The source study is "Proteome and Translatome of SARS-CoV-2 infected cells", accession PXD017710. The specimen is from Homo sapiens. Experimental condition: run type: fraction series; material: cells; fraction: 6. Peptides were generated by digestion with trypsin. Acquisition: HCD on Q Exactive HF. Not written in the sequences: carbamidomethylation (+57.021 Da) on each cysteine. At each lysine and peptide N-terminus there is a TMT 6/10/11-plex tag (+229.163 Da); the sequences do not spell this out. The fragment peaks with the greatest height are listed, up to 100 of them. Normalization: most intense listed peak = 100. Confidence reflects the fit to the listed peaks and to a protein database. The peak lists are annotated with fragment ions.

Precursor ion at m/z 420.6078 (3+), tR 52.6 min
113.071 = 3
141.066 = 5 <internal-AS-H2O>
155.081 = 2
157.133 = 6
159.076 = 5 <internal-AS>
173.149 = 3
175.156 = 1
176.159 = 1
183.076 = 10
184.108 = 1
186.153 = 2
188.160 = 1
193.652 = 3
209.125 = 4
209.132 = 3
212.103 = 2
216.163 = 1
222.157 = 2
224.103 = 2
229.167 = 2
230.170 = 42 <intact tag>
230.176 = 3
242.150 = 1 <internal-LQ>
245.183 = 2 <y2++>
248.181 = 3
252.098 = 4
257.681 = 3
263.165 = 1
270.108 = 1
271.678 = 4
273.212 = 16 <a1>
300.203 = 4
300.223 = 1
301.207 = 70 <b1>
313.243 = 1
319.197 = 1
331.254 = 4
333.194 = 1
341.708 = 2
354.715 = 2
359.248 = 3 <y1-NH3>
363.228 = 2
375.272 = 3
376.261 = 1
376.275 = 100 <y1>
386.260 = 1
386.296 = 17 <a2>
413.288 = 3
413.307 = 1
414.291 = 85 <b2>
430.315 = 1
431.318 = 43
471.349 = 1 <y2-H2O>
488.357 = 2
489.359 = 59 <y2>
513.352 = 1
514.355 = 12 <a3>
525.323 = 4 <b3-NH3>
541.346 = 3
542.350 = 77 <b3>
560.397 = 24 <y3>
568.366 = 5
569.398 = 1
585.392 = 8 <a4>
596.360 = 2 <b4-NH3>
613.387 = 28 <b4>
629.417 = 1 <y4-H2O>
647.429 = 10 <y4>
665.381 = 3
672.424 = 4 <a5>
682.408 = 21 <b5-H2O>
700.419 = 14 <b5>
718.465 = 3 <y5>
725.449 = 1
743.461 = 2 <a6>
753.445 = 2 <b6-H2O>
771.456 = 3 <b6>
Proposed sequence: ALQASALK
Est. probability: 99%
Modifications: only the fixed ones | Chemical formula: C51[13C]8H104N12[15N]2O15 | Error: +0.1 ppm | Cleavages seen: 7 of 7 | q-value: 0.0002 | From protein: Fructose-bisphosphate aldolase A (ALDOA, P04075) | Residues: 305-312 | Taxon: Homo sapiens